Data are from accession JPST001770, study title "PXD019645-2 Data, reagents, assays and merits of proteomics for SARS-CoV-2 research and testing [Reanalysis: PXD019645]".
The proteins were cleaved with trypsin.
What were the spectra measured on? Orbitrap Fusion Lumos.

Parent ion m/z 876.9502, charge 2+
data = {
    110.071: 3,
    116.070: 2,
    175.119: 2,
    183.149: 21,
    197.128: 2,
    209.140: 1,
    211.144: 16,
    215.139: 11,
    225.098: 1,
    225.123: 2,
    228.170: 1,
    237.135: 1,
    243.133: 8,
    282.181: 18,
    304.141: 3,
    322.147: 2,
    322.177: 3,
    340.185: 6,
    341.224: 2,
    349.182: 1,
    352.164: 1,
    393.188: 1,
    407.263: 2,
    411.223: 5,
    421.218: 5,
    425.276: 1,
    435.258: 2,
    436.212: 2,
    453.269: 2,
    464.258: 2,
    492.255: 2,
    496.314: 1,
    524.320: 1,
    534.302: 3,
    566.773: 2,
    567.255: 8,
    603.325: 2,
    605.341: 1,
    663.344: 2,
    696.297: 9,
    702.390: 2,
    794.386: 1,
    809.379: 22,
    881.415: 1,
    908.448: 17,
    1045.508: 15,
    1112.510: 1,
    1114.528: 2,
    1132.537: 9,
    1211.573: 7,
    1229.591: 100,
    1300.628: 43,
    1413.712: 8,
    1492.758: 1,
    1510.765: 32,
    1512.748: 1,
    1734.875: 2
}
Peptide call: ELPIAPSHVIEMSSSR
Posterior probability: 99%
Modified residues: none
Formula: C75H125N21O25S
Error: -1.0 ppm
Matched intensity: 92%
Cleavages seen: 13 of 15
Neutral mass: 1751.886 Da
Peak identities:
1229.591 y(11)
1300.628 y(12)
1510.765 y(14)
809.379 y(7)
183.149 internal LP-28
282.181 internal PIA
908.448 y(8)
211.144 internal LP
1045.508 y(9)
215.139 a(2)
1132.537 y(10)
696.297 y(6)
567.255 y(5)
243.133 b(2)
1413.712 y(13)
1211.573 y(11)-18
340.185 b(3)
421.218 internal PSHV
322.177 b(3)-18
110.071 imm H
534.302 internal PSHVI
663.344 internal PSHVIE
436.212 y(4)
566.773 y(10)^2
175.119 y(1)
435.258 b(4)-18
1114.528 y(10)-18
453.269 b(4)
603.325 internal PIAPSH
225.123 b(2)-18
237.135 internal HV
1492.758 y(14)-18
225.098 internal SH
393.188 internal APSH
425.276 a(4)
209.140 internal HV-28
349.182 y(3)